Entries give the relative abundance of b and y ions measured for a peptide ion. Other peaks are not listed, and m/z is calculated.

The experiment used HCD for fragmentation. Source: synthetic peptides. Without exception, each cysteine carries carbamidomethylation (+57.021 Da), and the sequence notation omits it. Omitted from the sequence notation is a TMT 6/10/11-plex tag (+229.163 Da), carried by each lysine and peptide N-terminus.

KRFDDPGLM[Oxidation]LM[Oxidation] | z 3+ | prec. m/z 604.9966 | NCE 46
-----
166.053: 32 <y1>
279.137: 8 <y2>
372.268: 2 <b2++>
445.802: 2 <b3++>
503.316: 31 <b4++>
560.829: 100 <b5++>
587.428: 1 <b1>
609.356: 3 <b6++>
637.867: 28 <b7++>
694.409: 5 <b8++>
1005.625: 2 <b4>
1120.651: 4 <b5>
-----

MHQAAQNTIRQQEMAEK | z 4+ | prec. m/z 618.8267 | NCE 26
-----
313.668: 50 <b3++>
349.186: 83 <b4++>
376.276: 33 <y1>
384.705: 67 <b5++>
448.734: 50 <b6++>
498.270: 33 <b2>
505.318: 50 <y2>
505.756: 17 <b7++>
546.289: 17 <b12+++>
576.355: 50 <y3>
589.304: 100 <b13+++>
632.984: 17 <b14+++>
681.374: 33 <y9++>
707.396: 33 <y4>
731.898: 33 <y10++>
788.919: 67 <y11++>
852.949: 67 <y12++>
883.452: 50 <b13++>
888.467: 50 <y13++>
923.986: 17 <y14++>
-----

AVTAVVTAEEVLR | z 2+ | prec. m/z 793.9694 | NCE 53
-----
175.119: 77 <y1>
288.203: 9 <y2>
301.207: 100 <b1>
387.271: 10 <y3>
400.276: 44 <b2>
501.323: 52 <b3>
516.314: 9 <y4>
572.361: 84 <b4>
671.429: 49 <b5>
716.394: 2 <y6>
770.497: 9 <b6>
817.441: 2 <y7>
871.545: 2 <b7>
916.510: 1 <y8>
-----

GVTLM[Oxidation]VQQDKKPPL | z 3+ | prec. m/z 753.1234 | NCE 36
-----
229.155: 35 <y2>
287.192: 17 <b1>
326.207: 100 <y3>
386.260: 29 <b2>
487.308: 24 <b3>
520.865: 99 <y5++>
578.379: 9 <y6++>
600.392: 26 <b4>
642.408: 9 <y7++>
706.437: 8 <y8++>
747.427: 17 <b5>
755.971: 15 <y9++>
787.952: 2 <b10++>
829.489: 2 <y10++>
846.496: 4 <b6>
936.555: 2 <y12++>
966.581: 2 <b11++>
974.554: 2 <b7>
1015.108: 2 <b12++>
1040.723: 4 <y5>
1155.750: 3 <y6>
1217.640: 4 <b9>
1283.809: 2 <y7>
1411.867: 1 <y8>
-----

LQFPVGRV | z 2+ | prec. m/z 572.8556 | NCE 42
-----
118.086: 4 <y1>
264.169: 1 <y5++>
274.187: 5 <y2>
331.209: 10 <y3>
343.254: 60 <b1>
430.277: 3 <y4>
471.313: 100 <b2>
514.316: 9 <b7++>
527.330: 24 <y5>
618.381: 87 <b3>
674.398: 11 <y6>
715.434: 5 <b4>
802.457: 13 <y7>
814.502: 10 <b5>
871.524: 8 <b6>
-----

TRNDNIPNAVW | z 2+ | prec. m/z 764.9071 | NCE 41
-----
205.097: 26 <y1>
304.166: 6 <y2>
331.218: 6 <b1>
415.720: 77 <b5++>
472.262: 24 <b6++>
487.319: 8 <b2>
520.788: 34 <b7++>
577.809: 100 <b8++>
601.362: 10 <b3>
613.328: 13 <b9++>
716.389: 70 <b4>
830.432: 65 <b5>
943.516: 24 <b6>
1154.612: 18 <b8>
1225.649: 7 <b9>
-----

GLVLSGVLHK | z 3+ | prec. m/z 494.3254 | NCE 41
-----
257.171: 76 <y2++>
287.192: 9 <b1>
313.713: 7 <y3++>
376.276: 100 <y1>
400.276: 50 <b2>
435.274: 1 <y6++>
499.344: 92 <b3>
513.335: 77 <y2>
612.428: 35 <b4>
626.419: 23 <y3>
699.460: 28 <b5>
725.487: 2 <y4>
756.482: 77 <b6>
782.509: 4 <y5>
855.550: 20 <b7>
869.541: 4 <y6>
968.634: 4 <b8>
982.625: 1 <y7>
-----

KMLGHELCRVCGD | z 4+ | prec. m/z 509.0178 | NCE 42
-----
134.045: 14 <y1>
191.066: 5 <y2>
294.218: 13 <b1++>
342.549: 4 <b5+++>
351.097: 5 <y3>
359.738: 30 <b2++>
385.563: 7 <b6+++>
416.280: 39 <b3++>
444.791: 100 <b4++>
476.602: 1 <b8+++>
513.320: 20 <b5++>
528.635: 3 <b9+++>
577.841: 11 <b6++>
587.428: 3 <b1>
606.266: 4 <y5>
634.383: 3 <b7++>
718.469: 2 <b2>
766.297: 15 <y6>
831.553: 1 <b3>
879.381: 11 <y7>
888.574: 4 <b4>
1008.424: 5 <y8>
-----

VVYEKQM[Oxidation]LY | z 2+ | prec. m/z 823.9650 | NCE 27
-----
329.239: 56 <b1>
428.307: 44 <b2>
539.339: 11 <b5++>
591.370: 22 <b3>
603.368: 44 <b6++>
676.886: 56 <b7++>
720.413: 22 <b4>
733.428: 100 <b8++>
927.517: 22 <y5>
1056.560: 11 <y6>
1219.623: 33 <y7>
1318.691: 33 <y8>
-----

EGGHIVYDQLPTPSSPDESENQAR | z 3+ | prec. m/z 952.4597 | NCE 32
-----
175.119: 4 <y1>
246.156: 2 <y2>
305.661: 36 <b4++>
359.213: 2 <b1>
362.203: 57 <b5++>
374.215: 2 <y3>
411.737: 61 <b6++>
473.256: 4 <b3>
488.258: 8 <y4>
493.269: 22 <b7++>
523.231: 9 <y9++>
550.782: 80 <b8++>
566.747: 6 <y10++>
610.315: 45 <b4>
614.812: 100 <b9++>
617.300: 3 <y5>
658.789: 43 <y12++>
671.354: 31 <b10++>
704.332: 12 <y6>
709.313: 5 <y13++>
719.880: 2 <b11++>
723.399: 36 <b5>
757.840: 9 <y14++>
814.382: 4 <y15++>
822.467: 38 <b6>
833.375: 20 <y7>
948.402: 4 <y8>
985.530: 8 <b7>
1045.454: 38 <y9>
1100.557: 22 <b8>
1132.487: 13 <y10>
1219.519: 10 <y11>
1228.616: 22 <b9>
1316.571: 48 <y12>
1341.700: 20 <b10>
1417.619: 7 <y13>
1514.672: 81 <y14>
1539.800: 2 <b12>
1627.756: 3 <y15>
-----

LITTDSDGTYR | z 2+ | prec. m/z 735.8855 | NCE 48
-----
175.119: 81 <y1>
338.182: 15 <y2>
343.254: 98 <b1>
456.338: 35 <b2>
496.251: 100 <y4>
557.386: 16 <b3>
658.434: 7 <b4>
698.310: 30 <y6>
773.461: 21 <b5>
860.493: 4 <b6>
914.385: 4 <y8>
975.520: 5 <b7>
1032.541: 4 <b8>
-----

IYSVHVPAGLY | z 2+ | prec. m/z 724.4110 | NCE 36
-----
182.081: 7 <y1>
295.165: 2 <y2>
343.254: 11 <b1>
352.187: 2 <y3>
415.242: 45 <b5++>
423.224: 2 <y4>
464.776: 11 <b6++>
506.318: 8 <b2>
513.303: 2 <b7++>
520.277: 18 <y5>
548.821: 2 <b8++>
577.332: 3 <b9++>
593.350: 39 <b3>
619.345: 2 <y6>
692.418: 100 <b4>
829.477: 72 <b5>
928.545: 17 <b6>
-----

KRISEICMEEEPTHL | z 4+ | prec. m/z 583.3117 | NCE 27
-----
132.102: 5 <y1>
234.134: 9 <y4++>
269.161: 34 <y2>
294.218: 3 <b1++>
358.234: 8 <b5+++>
363.177: 3 <y6++>
370.208: 4 <y3>
395.929: 8 <b6+++>
449.272: 100 <b7+++>
467.261: 56 <y4>
492.953: 31 <b8+++>
493.218: 3 <y8++>
535.967: 90 <b9+++>
536.848: 9 <b5++>
578.981: 48 <b10+++>
593.390: 20 <b6++>
596.304: 15 <y5>
621.995: 47 <b11+++>
654.346: 6 <b12+++>
673.405: 40 <b7++>
688.029: 7 <b13+++>
725.346: 15 <y6>
738.925: 24 <b8++>
803.446: 22 <b9++>
854.389: 18 <y7>
867.968: 16 <b10++>
932.489: 19 <b11++>
985.430: 8 <y8>
-----